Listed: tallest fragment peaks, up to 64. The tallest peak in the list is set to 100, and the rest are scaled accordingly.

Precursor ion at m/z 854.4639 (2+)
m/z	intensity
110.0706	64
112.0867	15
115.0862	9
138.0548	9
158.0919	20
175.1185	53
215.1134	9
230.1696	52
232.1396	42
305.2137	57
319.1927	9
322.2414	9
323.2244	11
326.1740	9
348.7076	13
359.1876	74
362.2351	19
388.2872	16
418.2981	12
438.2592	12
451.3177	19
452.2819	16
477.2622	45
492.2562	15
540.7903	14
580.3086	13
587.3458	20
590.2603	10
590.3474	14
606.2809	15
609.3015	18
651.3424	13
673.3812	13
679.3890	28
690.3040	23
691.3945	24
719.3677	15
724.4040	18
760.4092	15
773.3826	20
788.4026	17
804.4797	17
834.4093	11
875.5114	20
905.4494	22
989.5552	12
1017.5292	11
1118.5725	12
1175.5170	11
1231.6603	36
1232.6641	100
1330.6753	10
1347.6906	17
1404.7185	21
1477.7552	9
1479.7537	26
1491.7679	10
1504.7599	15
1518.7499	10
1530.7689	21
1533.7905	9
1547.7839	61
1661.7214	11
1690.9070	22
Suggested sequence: (tmtpro)-GDLTIANLGTSEGR, confident, 99%
Molecular formula: C65[13C]7H123N19[15N]2O26
Calculated mass: 1706.9124 Da
Bonds covered: 10 of 13
Neutral mass: 1706.913 Da
Stretches of unproven order: G9-E12
Marked peaks: R-NH3 immonium (112.0867), y1-NH3 (158.0919), y1 (175.1185), y2-NH3 (215.1134), y2 (232.1396), intact tag (305.2137), b1 (362.2351), b2 (477.2622), b3 (590.3474), y6 (606.2809), b4-H2O (673.3812), b4 (691.3945), y7 (719.3677), b5 (804.4797), b6 (875.5114), b7 (989.5552), y10 (1017.5292), y11 (1118.5725), y12 (1231.6603), b13 (1533.7905)

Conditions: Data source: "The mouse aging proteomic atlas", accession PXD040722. Taxonomy: Mus musculus. Sample details: strain: C57BL/6J; genotype: wild type; mixed in run: ages 6, 15, 24 and 30 months. Proteolysis: trypsin. The instrument used was Orbitrap Fusion Lumos.